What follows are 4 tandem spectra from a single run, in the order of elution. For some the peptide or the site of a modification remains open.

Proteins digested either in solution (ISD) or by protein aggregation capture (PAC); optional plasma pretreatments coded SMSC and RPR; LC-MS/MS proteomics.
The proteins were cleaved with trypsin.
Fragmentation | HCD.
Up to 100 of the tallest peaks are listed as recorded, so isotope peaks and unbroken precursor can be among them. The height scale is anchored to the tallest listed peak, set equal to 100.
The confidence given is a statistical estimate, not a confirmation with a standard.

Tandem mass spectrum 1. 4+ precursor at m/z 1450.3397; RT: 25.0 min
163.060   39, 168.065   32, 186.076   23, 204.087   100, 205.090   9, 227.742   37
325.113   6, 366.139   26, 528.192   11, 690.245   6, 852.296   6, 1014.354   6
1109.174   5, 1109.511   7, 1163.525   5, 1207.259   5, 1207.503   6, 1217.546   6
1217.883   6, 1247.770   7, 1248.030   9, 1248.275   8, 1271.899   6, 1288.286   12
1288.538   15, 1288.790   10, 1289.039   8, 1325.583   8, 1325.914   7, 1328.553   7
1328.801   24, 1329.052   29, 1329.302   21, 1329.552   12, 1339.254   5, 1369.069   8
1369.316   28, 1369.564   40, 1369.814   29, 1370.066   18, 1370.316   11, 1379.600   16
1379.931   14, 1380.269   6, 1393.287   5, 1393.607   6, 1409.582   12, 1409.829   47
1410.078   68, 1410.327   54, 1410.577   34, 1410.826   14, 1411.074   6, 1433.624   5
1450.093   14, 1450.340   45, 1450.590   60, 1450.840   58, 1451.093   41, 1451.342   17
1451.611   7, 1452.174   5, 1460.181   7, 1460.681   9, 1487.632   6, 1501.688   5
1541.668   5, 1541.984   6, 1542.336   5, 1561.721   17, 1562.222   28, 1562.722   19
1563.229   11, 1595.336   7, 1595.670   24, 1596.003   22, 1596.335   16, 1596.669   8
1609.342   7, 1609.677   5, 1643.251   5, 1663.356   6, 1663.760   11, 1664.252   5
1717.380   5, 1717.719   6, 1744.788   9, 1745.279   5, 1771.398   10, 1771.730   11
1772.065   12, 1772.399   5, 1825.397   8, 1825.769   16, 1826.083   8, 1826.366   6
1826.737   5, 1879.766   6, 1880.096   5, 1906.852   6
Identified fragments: nothing assigned
Candidate: not identified
Precursor neutral mass: 5797.330 Da

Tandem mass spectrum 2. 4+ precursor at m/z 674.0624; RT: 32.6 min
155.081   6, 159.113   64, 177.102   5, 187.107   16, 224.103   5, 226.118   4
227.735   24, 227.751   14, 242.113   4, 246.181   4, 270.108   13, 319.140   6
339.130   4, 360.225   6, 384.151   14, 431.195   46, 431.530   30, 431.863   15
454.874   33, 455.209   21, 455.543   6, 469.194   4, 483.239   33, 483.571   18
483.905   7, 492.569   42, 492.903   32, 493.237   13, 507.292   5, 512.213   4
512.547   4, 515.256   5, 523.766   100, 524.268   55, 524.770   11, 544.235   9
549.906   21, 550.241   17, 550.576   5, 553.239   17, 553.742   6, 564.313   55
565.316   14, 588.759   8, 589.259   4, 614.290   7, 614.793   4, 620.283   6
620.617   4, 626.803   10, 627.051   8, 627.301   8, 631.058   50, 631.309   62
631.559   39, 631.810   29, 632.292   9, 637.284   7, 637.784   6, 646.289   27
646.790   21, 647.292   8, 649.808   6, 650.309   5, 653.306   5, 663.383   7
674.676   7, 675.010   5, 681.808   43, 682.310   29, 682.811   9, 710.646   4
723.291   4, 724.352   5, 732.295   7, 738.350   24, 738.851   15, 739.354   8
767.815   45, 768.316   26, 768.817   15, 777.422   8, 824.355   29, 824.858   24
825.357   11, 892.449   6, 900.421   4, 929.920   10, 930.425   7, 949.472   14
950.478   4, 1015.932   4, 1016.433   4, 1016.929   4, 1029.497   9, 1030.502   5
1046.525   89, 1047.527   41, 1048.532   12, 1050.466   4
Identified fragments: nothing assigned
Candidate: not identified
Precursor neutral mass: 2692.220 Da

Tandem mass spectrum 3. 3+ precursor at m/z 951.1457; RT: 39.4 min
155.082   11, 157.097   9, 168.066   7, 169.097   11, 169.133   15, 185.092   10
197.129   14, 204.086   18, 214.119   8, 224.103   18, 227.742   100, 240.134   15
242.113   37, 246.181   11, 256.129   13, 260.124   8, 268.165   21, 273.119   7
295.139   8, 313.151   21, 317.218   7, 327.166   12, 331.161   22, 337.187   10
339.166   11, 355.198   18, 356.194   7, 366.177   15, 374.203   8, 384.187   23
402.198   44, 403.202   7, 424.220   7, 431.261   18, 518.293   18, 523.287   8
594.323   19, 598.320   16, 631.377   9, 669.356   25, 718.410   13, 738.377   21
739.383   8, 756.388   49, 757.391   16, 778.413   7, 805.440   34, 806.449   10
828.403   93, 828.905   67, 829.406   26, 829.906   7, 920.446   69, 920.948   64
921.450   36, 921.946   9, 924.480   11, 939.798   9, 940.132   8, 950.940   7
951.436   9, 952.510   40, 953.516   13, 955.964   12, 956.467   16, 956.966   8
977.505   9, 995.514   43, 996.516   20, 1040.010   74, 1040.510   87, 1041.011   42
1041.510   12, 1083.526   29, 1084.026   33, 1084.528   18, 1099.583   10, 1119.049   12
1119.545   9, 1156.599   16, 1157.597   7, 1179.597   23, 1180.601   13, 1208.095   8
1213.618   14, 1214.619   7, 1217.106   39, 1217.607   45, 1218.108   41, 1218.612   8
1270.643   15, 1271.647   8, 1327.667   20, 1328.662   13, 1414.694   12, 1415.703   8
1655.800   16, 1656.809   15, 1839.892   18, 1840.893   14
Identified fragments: nothing assigned
Candidate: not identified
Precursor neutral mass: 2850.415 Da

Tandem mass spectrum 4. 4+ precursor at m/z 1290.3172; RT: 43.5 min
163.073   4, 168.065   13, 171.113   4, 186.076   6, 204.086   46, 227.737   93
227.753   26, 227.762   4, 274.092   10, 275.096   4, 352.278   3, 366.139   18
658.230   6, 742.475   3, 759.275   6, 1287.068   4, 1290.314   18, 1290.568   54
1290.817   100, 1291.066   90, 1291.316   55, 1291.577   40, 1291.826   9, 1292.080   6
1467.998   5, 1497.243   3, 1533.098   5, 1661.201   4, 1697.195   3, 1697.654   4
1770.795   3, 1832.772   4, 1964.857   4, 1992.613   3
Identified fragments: nothing assigned
Candidate: no reliable match
Precursor neutral mass: 5157.240 Da